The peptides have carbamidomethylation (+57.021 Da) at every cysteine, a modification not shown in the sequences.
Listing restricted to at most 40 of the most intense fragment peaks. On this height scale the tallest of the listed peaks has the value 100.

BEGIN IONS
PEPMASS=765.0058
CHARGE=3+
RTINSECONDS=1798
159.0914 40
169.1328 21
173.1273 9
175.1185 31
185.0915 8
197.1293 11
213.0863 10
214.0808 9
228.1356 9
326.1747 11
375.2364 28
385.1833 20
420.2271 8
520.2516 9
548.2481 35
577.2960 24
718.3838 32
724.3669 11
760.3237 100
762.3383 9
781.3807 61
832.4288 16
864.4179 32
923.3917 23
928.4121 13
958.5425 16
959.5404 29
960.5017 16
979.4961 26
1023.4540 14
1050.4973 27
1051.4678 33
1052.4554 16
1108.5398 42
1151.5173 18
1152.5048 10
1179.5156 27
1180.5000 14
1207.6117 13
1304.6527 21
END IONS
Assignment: [Acetyl]-RGEYPDYQQWM[Oxidation]GFSDSIR 80%
Ions assigned:
159.0914: imm W
175.1185: y1
185.0915: internal-PD-CO
213.0863: internal-PD
375.2364: y3
385.1833: b3
520.2516: a4
548.2481: b4
577.2960: y5
724.3669: y6
760.3237: b6
781.3807: y7
864.4179: y8-CH4SO
923.3917: b7
928.4121: y8
1023.4540: a8
1050.4973: y9-CH4SO
1051.4678: b8
1151.5173: a9
1179.5156: b9

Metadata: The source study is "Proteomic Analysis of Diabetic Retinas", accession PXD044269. The sample is from Mus musculus. Recorded for this sample: strain: C57BL/6J; material: retina; extract: global proteome (no glycan enrichment). Cleavage enzyme: trypsin. Recorded with HCD fragmentation (instrument: LTQ Orbitrap Velos).